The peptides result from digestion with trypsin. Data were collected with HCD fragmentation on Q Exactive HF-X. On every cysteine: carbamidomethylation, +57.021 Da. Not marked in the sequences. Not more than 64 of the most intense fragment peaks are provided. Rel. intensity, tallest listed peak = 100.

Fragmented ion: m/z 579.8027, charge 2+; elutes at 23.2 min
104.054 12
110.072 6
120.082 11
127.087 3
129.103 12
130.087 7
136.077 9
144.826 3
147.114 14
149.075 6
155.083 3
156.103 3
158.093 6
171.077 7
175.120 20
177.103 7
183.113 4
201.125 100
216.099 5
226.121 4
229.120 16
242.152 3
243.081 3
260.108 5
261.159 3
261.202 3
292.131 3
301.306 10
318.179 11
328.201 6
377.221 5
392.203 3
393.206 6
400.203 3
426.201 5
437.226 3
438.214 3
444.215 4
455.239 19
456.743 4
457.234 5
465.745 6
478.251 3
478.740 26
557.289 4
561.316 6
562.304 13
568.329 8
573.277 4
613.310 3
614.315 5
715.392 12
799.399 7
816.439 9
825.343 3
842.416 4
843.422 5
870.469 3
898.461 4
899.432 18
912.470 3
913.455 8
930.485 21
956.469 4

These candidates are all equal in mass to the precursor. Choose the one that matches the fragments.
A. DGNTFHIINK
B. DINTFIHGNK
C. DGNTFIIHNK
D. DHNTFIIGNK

B - DINTFIHGNK. Matched b and y fragment ions: 2 for A, 11 for B, 2 for C and 3 for D.

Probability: 99%
Peaks accounted for: H immonium at 110.072; F immonium at 120.082; y1-18 at 129.103; y1-17 at 130.087; y1 at 147.114; a2 at 201.125; internal NT at 216.099; b2 at 229.120; y2 at 261.159; y3 at 318.179; b4-18 at 426.201; y4-18 at 437.226; y4-17 at 438.214; b4 at 444.215; y4 at 455.239; y8-18(2+) at 456.743; y8-17(2+) at 457.234; y8(2+) at 465.745; y5 at 568.329; y6 at 715.392; y7 at 816.439; y8-18 at 912.470; y8-17 at 913.455; y8 at 930.485